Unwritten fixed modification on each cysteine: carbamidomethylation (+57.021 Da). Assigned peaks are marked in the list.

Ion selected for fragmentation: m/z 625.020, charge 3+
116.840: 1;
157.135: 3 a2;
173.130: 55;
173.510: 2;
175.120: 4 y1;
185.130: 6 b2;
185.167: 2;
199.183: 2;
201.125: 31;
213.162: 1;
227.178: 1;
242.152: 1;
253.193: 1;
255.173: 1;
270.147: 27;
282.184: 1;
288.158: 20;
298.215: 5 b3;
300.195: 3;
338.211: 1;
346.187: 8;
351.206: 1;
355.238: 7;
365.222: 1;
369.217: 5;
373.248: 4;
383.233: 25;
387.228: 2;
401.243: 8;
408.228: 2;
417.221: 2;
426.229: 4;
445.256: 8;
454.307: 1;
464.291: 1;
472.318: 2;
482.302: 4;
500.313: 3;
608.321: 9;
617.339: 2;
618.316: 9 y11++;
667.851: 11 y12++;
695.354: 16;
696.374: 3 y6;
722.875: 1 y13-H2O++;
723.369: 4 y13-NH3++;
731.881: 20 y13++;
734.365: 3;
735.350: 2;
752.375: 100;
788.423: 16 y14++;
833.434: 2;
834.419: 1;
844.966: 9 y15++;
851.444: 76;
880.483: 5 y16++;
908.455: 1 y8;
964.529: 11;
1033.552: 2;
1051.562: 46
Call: LAIIQVGNRPDSATYVR (0.99)
Modifications: none; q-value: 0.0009; Protein match: C-1-tetrahydrofolate synthase, cytoplasmic (ADE3, P07245); Protein's organism: Saccharomyces cerevisiae; Measured neutral mass: 1872.038 Da; Specificity: one end was not made by the enzyme

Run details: The sample analysed here came from Saccharomyces cerevisiae. For digestion, trypsin was used. For these spectra the fragmentation method was HCD.